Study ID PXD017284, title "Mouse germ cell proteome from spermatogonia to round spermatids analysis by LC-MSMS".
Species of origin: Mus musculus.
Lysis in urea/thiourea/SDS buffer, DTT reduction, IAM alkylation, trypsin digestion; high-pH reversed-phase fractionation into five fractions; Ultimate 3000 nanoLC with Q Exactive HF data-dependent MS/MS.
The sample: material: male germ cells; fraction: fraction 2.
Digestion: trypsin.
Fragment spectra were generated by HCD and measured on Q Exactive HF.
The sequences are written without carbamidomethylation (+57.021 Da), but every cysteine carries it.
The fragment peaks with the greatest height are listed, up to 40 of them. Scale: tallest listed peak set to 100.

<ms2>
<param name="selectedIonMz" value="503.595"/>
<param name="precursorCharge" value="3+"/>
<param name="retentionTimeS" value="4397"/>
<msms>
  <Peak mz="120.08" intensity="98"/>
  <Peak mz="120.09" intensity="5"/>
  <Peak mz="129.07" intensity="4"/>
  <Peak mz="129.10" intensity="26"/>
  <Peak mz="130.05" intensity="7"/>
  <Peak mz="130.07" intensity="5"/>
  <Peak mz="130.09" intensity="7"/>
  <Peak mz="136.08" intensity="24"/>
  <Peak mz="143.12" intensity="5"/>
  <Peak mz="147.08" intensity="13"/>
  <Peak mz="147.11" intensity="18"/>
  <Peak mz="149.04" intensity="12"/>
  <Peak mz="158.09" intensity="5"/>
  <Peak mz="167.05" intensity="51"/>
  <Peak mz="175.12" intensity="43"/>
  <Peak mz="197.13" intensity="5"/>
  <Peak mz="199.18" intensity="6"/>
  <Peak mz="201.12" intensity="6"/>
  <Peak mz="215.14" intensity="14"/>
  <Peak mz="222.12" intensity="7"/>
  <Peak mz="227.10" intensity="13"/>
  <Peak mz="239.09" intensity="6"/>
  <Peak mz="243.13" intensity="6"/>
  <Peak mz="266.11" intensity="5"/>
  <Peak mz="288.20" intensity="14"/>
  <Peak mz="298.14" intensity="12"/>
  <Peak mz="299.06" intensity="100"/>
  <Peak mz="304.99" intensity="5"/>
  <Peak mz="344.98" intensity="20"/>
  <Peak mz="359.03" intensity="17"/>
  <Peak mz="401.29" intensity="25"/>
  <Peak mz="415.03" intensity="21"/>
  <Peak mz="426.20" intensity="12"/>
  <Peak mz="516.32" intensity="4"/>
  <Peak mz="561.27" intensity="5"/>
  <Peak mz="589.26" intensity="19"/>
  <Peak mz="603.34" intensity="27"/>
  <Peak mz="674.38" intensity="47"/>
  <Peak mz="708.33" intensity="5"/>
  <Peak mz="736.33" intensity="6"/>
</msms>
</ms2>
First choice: YPEAQFVASDILR
Confidence: very strong, 99%
Calculated monoisotopic mass: 1507.7671 Da | Share of listed intensity explained: 48% | Neutral mass: 1507.763 Da
Fragment ions:
- 120.08: imm F
- 136.08: imm Y
- 158.09: y1-NH3
- 175.12: y1
- 227.10: internal PE
- 288.20: y2
- 298.14: internal PEA
- 401.29: y3
- 426.20: internal PEAQ
- 516.32: y4
- 589.26: b5
- 603.34: y5
- 674.38: y6
- 708.33: a6
- 736.33: b6